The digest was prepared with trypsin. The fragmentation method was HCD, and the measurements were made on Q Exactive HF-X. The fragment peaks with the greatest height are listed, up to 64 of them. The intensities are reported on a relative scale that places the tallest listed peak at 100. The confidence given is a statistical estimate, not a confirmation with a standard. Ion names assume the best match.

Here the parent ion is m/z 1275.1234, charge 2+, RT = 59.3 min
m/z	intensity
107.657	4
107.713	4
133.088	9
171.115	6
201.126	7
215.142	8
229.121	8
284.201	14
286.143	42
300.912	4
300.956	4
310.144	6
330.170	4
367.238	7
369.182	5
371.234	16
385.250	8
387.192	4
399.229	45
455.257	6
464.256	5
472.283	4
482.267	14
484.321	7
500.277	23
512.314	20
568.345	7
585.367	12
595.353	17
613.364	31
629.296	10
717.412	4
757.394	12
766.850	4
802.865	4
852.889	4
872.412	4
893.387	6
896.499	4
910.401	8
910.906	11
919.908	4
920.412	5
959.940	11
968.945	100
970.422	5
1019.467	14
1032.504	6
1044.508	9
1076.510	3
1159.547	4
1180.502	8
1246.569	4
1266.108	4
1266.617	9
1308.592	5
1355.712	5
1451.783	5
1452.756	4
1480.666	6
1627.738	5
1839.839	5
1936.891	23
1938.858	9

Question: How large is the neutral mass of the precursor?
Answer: In daltons, 2548.232, from (m/z − 1.00728) × 2.

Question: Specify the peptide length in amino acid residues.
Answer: Residue count: 24.

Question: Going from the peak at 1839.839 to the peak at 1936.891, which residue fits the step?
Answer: Measured gap 97.052 versus residue mass 97.053: a match to proline (P).

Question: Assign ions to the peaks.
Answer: y6 (629.296), y7 (757.394), y8 (872.412), y10 (1044.508), y12 (1246.569), y14 (1480.666), y15 (1627.738), y17 (1839.839), y17^2 (920.412), y18 (1936.891), y18^2 (968.945), y19^2 (1019.467), b2 (229.121), b3 (286.143), b4 (399.229), b5 (512.314), b6 (613.364), y4-18 (387.192), y18-18^2 (959.940), b6-18 (595.353), a2 (201.126), a4 (371.234), a5 (484.321), a6 (585.367), prec-18^2 (1266.108), prec-17^2 (1266.617), IG internal (171.115), LT internal (215.142), IGL internal (284.201), PPD internal (310.144), GLLT internal (385.250)

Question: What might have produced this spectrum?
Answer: DIGLLTPPDFSFSDTADKHSATDV, secure